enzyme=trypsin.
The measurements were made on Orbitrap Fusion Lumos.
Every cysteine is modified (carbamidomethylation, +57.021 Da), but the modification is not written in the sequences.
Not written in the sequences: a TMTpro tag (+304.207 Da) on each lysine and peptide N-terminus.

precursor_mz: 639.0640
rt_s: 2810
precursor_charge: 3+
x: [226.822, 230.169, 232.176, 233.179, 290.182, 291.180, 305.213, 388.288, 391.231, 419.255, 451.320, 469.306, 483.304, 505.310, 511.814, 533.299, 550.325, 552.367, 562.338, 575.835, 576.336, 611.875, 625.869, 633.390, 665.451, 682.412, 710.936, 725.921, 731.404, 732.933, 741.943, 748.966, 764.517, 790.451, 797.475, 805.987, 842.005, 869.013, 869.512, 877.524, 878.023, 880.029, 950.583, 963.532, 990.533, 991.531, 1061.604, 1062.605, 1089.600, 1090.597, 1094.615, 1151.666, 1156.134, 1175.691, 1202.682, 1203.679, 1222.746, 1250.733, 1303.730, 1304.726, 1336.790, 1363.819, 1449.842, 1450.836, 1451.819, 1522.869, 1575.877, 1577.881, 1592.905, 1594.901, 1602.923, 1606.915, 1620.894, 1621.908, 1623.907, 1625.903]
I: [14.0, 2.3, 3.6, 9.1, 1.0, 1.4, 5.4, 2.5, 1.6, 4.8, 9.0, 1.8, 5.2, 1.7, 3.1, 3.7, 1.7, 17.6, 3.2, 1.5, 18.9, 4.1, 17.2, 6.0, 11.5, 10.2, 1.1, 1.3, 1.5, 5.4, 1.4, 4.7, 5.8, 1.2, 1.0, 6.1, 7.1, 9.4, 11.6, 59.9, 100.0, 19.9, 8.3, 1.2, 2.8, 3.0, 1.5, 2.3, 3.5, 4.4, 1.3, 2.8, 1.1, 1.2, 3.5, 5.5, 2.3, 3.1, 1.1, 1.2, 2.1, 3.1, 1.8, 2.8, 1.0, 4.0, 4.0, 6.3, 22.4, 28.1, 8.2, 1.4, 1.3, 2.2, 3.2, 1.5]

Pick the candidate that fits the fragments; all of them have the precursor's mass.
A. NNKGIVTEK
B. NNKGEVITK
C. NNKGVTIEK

It's B: NNKGEVITK. The b and y ions that match come to 8 for A, 17 for B and 10 for C.

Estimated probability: 0.99
Annotation:
576.336,b5(2+)
552.367,y2
625.869,b6(2+)
665.451,y3
682.412,b7(2+)
451.320,y1
950.583,y6
633.390,parent-NH3(3+)
764.517,y4
732.933,b8(2+)
305.213,whole tag
483.304,b3(2+)
419.255,b1
748.966,y8(2+)
533.299,b2
1250.733,b6
1363.819,b7
511.814,b4(2+)
1151.666,b5